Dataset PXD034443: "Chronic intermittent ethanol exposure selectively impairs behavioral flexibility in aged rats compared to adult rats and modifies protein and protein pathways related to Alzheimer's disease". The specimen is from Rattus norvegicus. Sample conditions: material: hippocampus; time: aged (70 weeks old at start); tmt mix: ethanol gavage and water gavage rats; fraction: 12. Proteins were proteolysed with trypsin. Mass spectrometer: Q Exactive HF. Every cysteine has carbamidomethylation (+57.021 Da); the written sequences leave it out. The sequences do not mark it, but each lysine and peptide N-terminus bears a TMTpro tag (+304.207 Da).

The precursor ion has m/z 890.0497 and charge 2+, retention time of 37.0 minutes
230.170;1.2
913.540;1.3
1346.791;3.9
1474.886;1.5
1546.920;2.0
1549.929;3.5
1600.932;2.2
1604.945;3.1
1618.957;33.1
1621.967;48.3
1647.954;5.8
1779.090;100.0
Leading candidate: KELQAAGK + a sodium ion in place of a proton (+21.982 Da) (site open)
Assignment confidence: low, 40%
Not ruled out: other (low, 60%)
Observed mass: 1778.085 Da
What each peak is:
m/z 1779.09: precursor